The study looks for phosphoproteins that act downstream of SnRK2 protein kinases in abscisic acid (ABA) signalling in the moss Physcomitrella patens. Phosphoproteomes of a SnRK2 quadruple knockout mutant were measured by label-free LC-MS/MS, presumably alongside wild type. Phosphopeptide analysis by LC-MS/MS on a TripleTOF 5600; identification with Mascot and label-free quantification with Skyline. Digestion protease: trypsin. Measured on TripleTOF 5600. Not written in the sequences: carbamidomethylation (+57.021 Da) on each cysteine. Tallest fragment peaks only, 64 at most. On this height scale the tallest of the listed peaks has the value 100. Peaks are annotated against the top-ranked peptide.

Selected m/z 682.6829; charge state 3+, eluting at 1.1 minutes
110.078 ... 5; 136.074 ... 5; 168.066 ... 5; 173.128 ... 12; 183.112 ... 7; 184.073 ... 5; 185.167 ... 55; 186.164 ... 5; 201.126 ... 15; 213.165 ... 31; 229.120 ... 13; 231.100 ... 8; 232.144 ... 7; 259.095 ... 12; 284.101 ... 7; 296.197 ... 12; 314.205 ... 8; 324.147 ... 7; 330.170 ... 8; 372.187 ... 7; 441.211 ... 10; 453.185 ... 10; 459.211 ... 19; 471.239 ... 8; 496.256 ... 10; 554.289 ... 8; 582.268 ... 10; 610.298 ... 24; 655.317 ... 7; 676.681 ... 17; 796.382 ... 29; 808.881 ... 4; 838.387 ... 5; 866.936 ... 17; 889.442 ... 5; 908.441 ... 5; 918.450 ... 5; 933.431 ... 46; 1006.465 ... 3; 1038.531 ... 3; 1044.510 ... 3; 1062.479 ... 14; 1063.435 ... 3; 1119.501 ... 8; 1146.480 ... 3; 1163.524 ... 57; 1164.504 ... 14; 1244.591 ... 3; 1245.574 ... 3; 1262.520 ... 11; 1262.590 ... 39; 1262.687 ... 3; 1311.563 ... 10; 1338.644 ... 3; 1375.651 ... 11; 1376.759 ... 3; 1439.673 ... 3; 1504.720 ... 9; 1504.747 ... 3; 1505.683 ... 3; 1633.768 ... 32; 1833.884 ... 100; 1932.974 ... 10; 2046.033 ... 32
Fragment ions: 1833.88 y15 | 1163.52 y9 | 185.17 a2 | 933.43 y7 | 1262.59 y10 | 1633.77 y13 | 2046.03 precursor | 796.38 y6 | 610.30 y5 | 459.21 internal TVEE | 676.68 precursor-H2O+++ | 201.13 internal VT | 1062.48 y8 | 229.12 internal VE | 173.13 internal VT-CO | 259.10 internal EE | 296.20 b3-H2O | 1375.65 y11 | 1932.97 y16 | 496.26 y4 | 582.27 y9++ | 1504.72 y12 | 231.10 internal TE | 314.21 b3 | 183.11 internal VT-H2O | 232.14 y2 | 324.15 internal HW | 136.07 imm. Y | 908.44 y15-H2O++ | 808.88 y13-NH3++ | 1146.48 y9-NH3 | 1244.59 y10-H2O | 1245.57 y10-NH3
Proposed peptides:
  LVTVEEIVTEHWNTYGR, 0.99
Elemental formula: C92H140N24O29
Mass error: +2.5 ppm
Explained intensity: 74%
Cleavages seen: 14 of 16
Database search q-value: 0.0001
Neutral mass: 2045.027 Da